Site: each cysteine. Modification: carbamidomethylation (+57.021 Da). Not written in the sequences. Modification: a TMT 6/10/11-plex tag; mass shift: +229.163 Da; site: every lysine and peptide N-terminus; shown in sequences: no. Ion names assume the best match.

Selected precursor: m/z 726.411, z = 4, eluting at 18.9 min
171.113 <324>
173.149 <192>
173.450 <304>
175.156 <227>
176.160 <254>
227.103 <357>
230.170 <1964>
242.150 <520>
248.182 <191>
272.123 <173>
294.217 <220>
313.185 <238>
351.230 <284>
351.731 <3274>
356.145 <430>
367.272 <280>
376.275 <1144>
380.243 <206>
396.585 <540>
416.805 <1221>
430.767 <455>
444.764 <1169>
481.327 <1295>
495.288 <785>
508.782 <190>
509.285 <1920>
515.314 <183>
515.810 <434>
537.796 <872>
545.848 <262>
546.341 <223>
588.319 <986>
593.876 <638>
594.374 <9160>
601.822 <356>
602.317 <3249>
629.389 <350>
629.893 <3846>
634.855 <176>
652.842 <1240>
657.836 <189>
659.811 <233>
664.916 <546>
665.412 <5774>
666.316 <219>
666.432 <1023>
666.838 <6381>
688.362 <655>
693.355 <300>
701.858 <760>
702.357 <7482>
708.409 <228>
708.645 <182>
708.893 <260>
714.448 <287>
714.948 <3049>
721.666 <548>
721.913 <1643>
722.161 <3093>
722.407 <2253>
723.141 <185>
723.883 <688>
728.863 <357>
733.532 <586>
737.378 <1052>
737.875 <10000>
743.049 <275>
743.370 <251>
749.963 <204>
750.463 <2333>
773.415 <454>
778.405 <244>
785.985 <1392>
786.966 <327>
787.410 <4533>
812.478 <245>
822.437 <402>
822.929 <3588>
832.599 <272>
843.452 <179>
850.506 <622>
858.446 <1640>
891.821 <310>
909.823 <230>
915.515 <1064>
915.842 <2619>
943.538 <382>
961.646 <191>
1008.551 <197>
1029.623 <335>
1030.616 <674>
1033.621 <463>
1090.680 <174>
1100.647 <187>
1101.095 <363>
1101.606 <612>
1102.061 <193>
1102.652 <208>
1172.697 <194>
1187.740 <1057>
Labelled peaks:
737.875	b10²⁺
594.374	y6²⁺
702.357	b9²⁺
666.838	b8²⁺
665.412	y8²⁺
787.410	b11²⁺
629.893	y7²⁺
822.929	b12²⁺
351.731	b2²⁺
602.317	b7²⁺
722.161	precursor-NH3⁴⁺
714.948	y9²⁺
750.463	y10²⁺
722.407	precursor-NH3⁴⁺ M+1
230.170	cleaved tag
509.285	b5²⁺
721.913	precursor-H2O⁴⁺
858.446	b13²⁺
785.985	y11²⁺
481.327	y4²⁺
416.805	y3²⁺
444.764	b4²⁺
376.275	y1
1187.740	y6
537.796	b6²⁺
850.506	y12²⁺
1101.606	y17²⁺ M+1
733.532	y2
396.585	y6³⁺
242.150	internal AAV
356.145	internal PEE
943.538	y14²⁺
1101.095	y17²⁺
227.103	internal PE
171.113	internal AV
693.355	b9-H2O²⁺
367.272	y2²⁺
832.599	y3
545.848	y5²⁺
812.478	internal PEEVK
778.405	b11-H2O²⁺
313.185	internal AAVA
294.217	b1²⁺
380.243	b3²⁺
961.646	y4
657.836	b8-H2O²⁺
1090.680	y5
272.123	internal EAA
Hits:
#1 KDGEEGEEAAVAAPEEVKK (99%)
Modified residues: only the fixed ones | Molecular formula: C115[13C]16H216N26[15N]4O42 | Explained intensity: 80% | Protein match: Small ribosomal subunit protein eS8z (RPS8A, Q93VG5) | Precursor neutral mass: 2901.615 Da | Residues the ladder does not order: none

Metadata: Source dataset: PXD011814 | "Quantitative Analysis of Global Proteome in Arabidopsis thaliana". Sample from Arabidopsis thaliana. The sample: material: seedling. Proteolytic enzyme: trypsin. Instrument used: Q Exactive. Fragmentation used: HCD.